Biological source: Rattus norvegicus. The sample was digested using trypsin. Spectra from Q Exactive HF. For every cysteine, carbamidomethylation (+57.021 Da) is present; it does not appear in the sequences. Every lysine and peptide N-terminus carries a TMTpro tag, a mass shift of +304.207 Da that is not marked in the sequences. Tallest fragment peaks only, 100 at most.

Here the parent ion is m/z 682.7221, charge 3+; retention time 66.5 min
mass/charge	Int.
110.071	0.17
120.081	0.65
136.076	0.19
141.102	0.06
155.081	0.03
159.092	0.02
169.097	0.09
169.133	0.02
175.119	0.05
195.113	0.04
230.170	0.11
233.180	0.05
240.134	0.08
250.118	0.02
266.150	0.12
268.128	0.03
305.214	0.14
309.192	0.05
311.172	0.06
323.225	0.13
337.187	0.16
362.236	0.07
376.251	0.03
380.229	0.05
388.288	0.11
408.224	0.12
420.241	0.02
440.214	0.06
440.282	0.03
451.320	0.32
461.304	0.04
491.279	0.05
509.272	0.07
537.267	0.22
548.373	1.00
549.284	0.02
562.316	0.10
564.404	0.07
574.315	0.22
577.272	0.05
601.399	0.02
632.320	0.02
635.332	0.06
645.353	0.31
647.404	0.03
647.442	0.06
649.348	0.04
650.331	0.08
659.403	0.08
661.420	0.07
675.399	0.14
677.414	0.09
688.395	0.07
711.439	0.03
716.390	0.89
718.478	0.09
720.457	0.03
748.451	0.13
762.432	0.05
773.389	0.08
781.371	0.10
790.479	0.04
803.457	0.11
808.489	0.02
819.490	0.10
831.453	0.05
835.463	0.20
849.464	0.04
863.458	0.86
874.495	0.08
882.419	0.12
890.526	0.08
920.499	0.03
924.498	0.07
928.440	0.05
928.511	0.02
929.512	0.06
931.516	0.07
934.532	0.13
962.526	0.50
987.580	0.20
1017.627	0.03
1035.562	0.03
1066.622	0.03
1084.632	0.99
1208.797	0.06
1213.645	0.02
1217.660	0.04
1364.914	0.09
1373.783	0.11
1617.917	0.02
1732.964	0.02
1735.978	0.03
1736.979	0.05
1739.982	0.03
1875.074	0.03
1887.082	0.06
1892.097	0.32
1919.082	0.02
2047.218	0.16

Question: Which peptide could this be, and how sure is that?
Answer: GPN[+0.9840]AAFVPPAAAEPK
Conf.: 98%

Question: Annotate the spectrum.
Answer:
y_1: 451.320
y_2: 548.373
y_3: 677.414
y_4: 748.451
y_5: 819.490
y_6: 890.526
y_7: 987.580
y_8: 1084.632
y_14+++: 562.316
b_1: 362.236
b_3: 574.315
b_4: 645.353
b_5: 716.390
b_6: 863.458
b_7: 962.526
y_3-H2O: 659.403
y_8-H2O: 1066.622
a_5: 688.395
a_6: 835.463
a_7: 934.532
internal PA-CO: 141.102
internal PA: 169.097
internal PP: 195.113
internal PAA: 240.134
internal PPA: 266.150
internal PAAA: 311.172
internal PPAA: 337.187
internal PPAAA: 408.224
internal PAAAE: 440.214
internal PPAAAE: 537.267
F immonium: 120.081
whole tag: 305.214